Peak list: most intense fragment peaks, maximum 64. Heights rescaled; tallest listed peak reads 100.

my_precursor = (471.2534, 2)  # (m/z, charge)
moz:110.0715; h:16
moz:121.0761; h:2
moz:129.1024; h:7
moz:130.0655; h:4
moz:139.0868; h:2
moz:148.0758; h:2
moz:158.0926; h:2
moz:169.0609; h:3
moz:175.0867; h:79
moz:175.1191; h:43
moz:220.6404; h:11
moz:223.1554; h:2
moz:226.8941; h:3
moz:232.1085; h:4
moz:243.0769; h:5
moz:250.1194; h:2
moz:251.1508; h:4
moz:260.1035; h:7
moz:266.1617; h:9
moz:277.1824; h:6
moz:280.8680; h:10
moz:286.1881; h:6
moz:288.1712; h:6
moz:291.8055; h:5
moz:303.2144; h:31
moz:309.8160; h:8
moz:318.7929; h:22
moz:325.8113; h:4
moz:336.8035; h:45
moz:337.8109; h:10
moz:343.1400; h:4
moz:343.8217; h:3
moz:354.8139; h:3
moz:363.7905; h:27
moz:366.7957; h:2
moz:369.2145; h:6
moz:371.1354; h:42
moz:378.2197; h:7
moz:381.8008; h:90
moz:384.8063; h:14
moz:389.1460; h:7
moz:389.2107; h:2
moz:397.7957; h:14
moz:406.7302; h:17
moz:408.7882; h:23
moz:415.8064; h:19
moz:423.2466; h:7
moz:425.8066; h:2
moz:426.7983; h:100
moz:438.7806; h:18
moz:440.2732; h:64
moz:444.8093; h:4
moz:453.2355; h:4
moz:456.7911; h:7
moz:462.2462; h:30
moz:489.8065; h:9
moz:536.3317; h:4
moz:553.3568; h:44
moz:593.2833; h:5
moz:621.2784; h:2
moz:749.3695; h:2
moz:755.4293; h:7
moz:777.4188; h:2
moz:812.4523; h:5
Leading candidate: EGW(ox)LHKR, 90%
PTMs: oxidation on W3 | Formula: C42H64N14O11 | Monoisotopic mass: 940.4879 Da | Backbone bonds with an ion: 6 of 6 | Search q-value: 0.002
Assigned peaks: {"110.0715": "immonium H", "158.0926": "y1-NH3", "169.0609": "b2-H2O", "175.1191": "y1", "277.1824": "y4 2+", "286.1881": "y2-NH3", "303.2144": "y2", "371.1354": "b3-H2O", "378.2197": "y5 2+", "389.1460": "b3", "406.7302": "y6 2+", "423.2466": "y3-NH3", "440.2732": "y3", "462.2462": "precursor-H2O 2+", "536.3317": "y4-NH3", "553.3568": "y4", "621.2784": "b5-H2O", "749.3695": "b6-H2O", "755.4293": "y5", "812.4523": "y6"}

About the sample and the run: The sample derives from Homo sapiens. Enzymatic digestion was performed using trypsin. Acquisition: HCD on Orbitrap Fusion Lumos.